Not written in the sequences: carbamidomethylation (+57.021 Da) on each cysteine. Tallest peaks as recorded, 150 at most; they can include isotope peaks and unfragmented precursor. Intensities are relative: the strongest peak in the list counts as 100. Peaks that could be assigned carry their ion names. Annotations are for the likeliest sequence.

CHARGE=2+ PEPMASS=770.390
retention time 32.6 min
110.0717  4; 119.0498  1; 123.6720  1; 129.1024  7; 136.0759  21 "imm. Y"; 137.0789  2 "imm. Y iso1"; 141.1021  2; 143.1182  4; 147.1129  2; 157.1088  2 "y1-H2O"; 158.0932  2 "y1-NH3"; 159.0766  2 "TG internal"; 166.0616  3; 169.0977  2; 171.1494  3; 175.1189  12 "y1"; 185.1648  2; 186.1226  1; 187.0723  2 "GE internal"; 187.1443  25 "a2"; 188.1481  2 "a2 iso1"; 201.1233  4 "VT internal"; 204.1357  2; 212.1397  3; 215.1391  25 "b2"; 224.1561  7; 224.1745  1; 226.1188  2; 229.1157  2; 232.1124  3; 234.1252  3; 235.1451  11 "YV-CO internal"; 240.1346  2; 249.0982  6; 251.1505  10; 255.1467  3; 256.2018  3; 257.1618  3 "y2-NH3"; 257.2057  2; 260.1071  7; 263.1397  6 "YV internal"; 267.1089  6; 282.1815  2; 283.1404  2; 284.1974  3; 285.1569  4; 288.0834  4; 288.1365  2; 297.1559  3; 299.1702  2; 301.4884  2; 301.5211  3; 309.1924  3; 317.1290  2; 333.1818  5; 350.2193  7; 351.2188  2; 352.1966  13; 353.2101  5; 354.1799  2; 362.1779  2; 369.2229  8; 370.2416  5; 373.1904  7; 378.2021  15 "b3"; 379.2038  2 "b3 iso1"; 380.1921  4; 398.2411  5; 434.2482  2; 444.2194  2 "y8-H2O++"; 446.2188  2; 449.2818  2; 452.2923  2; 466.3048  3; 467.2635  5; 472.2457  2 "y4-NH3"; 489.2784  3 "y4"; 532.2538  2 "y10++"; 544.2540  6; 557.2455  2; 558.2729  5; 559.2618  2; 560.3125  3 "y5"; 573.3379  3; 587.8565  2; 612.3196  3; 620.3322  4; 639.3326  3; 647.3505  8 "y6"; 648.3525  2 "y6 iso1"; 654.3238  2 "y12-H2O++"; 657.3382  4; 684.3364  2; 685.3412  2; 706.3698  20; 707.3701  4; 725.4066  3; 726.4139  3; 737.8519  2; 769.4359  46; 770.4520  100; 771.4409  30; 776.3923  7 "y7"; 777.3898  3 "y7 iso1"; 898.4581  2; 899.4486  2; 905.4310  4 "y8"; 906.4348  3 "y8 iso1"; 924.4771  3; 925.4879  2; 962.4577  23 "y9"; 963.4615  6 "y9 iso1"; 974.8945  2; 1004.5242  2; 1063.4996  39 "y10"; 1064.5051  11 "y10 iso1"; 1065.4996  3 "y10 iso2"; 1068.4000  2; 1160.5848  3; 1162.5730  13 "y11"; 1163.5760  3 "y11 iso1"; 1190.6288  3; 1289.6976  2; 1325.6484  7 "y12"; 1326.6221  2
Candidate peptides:
- TLYVTGEESASQVR [almost certain]
Modifications: none
Elemental formula: C65H106N18O25
Calculated monoisotopic mass: 1538.7577 Da
Cleavages seen: 10 of 13
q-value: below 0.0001
Precursor neutral mass: 1538.765 Da
Looks chimeric with: IHVVSGVVEGEVSTK/2 at m/z 770.42, with y1 147.1129, b2 251.1505, b3 350.2193, y10 1004.5242, y12 1190.6288, y13 1289.6976

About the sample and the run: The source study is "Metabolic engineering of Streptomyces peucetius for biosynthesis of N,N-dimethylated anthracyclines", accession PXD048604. Sample origin: Streptomyces peucetius subsp. caesius. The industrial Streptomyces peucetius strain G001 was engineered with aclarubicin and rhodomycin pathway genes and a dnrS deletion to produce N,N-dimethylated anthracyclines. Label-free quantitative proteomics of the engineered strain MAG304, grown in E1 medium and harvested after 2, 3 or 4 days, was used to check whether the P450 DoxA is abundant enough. Digest: trypsin. Fragmentation by HCD; spectra measured on Q Exactive HF.